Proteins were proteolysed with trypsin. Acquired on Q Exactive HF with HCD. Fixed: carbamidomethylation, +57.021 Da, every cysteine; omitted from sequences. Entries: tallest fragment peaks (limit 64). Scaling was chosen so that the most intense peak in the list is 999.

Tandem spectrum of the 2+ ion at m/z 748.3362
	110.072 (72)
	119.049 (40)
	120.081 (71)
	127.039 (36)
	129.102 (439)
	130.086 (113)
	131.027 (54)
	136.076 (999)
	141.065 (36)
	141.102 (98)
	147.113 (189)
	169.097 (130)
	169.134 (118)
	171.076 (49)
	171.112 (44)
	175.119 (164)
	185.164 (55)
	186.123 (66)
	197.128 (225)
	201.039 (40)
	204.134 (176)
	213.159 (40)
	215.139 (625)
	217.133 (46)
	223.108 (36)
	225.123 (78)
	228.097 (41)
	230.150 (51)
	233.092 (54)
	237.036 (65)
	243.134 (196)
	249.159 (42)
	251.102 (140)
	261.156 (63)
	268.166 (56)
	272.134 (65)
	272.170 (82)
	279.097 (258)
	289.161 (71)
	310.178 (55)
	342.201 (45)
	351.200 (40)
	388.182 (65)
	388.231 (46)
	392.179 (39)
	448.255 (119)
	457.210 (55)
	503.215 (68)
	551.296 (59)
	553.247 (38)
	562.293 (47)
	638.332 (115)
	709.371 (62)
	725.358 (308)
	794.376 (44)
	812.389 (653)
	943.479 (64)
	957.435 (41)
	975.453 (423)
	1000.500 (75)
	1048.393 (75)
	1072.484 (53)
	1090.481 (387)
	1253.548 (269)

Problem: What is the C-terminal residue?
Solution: Arginine (R)

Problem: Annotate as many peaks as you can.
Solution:
  175.12 y1 +R
  289.16 y2 +N
  388.23 y3 +V
  551.30 y4 +Y
  638.33 y5 +S
  725.36 y6 +S
  812.39 y7 +S
  975.45 y8 +Y
  1090.48 y9 +D
  1253.55 y10 +Y
  243.13 b2 +EL
  272.13 y2-NH3
  794.38 y7-H2O
  957.44 y8-H2O
  225.12 b2-H2O
  388.18 b3-H2O
  503.22 b4-H2O
  215.14 a2
  223.11 int(YS-CO)
  233.09 int(YS-H2O)
  251.10 int(YS)
  279.10 int(YD)
  392.18 int(LYD)
  136.08 imm. Y

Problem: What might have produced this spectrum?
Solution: ELYDYSSSYVNR
Match confidence: very high, 99%
Alternative assignments: -

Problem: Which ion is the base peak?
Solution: The ion observed at m/z 136.076 is imm. Y. It represents the immonium ion of tyrosine.

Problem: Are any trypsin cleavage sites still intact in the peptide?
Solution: None were missed.